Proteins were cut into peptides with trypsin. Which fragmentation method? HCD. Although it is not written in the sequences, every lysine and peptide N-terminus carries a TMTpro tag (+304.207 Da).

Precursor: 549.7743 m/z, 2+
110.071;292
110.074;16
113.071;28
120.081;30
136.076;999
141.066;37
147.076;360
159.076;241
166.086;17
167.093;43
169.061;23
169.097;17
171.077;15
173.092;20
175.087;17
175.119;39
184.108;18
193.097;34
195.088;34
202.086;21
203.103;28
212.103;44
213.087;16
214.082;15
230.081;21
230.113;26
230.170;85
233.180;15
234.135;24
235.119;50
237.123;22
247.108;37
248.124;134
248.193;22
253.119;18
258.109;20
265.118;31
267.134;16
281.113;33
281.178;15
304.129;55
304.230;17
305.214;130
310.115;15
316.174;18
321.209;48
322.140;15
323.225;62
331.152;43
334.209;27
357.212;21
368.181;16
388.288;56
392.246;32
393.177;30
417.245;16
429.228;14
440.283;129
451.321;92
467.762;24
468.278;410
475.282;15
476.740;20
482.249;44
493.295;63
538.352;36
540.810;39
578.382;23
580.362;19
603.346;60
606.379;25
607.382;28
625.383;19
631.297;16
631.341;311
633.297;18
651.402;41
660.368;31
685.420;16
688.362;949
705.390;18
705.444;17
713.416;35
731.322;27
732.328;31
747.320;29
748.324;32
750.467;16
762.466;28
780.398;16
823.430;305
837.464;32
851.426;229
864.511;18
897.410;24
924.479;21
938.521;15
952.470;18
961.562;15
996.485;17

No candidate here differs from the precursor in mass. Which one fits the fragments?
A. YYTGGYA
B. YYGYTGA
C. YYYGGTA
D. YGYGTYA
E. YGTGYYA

B, namely YYGYTGA. b and y ions with a match: 3 for A, 7 for B, 4 for C, 3 for D and 2 for E.

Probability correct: 85%
Assignments: 136.08 [Imm-Y], 141.07 [TG-18 internal], 147.08 [y2], 159.08 [TG internal], 230.11 [y3-18], 237.12 [YT-28 internal], 247.11 [YT-18 internal], 248.12 [y3], 265.12 [YT internal], 304.13 [GYT-18 internal], 305.21 [intact tag], 322.14 [GYT internal], 393.18 [y4-18], 440.28 [a1], 468.28 [b1], 603.35 [a2], 631.34 [b2], 660.37 [a3], 688.36 [b3], 823.43 [a4], 851.43 [b4], 924.48 [a5], 952.47 [b5]